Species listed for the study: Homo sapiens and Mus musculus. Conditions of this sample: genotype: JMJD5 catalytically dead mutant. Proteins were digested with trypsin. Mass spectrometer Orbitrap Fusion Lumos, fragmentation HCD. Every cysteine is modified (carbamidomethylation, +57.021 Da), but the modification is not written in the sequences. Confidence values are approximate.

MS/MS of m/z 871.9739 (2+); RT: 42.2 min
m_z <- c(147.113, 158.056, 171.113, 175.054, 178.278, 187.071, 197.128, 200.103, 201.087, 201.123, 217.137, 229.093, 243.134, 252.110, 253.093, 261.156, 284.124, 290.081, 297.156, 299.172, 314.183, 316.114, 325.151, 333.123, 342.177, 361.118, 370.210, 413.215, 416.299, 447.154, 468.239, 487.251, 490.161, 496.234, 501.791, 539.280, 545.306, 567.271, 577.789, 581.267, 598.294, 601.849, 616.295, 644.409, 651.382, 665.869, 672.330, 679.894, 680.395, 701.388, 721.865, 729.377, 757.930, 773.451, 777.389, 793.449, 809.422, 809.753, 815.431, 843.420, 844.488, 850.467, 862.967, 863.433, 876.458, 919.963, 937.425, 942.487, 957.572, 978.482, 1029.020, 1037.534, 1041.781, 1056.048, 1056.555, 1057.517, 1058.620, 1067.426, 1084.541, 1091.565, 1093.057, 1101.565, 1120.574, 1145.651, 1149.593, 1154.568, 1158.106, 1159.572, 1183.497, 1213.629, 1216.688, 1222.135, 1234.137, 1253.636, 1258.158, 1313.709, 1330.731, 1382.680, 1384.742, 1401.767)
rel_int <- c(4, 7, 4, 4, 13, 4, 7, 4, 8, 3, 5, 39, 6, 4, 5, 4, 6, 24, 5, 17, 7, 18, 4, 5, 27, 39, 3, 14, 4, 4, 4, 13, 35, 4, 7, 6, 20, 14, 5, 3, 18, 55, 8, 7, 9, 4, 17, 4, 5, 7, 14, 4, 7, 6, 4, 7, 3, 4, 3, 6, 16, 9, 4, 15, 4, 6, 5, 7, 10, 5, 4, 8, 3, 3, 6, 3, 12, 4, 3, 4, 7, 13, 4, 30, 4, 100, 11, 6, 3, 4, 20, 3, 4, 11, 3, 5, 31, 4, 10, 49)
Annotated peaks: y1 147.11, y3 416.30, y5 644.41, y6 773.45, y7 844.49, y8 957.57, y9 1058.62, y10 1145.65, y11 1216.69, y12 1330.73, y12(2+) 665.87, y13 1401.77, y13(2+) 701.39, y14(2+) 757.93, y15(2+) 793.45, b1 158.06, b2 229.09, b3 342.18, b4 413.22, b6 598.29, y12-17 1313.71, y13-17 1384.74, b3-17 325.15, b6-17 581.27, a3 314.18, prec-18(2+) 862.97, int(IAN) 299.17, int(AIAN) 370.21
Best match: [+43.0058]-NAIANASTLAEVERLK
Match probability: 85%
Lower-ranked matches: none
Modifications: carbamylation on the N-terminus
Intensity explained: 35%
Bond coverage: 13 of 15
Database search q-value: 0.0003
Observed mass: 1741.933 Da
Residues the ladder does not order: V12-E13, R14-L15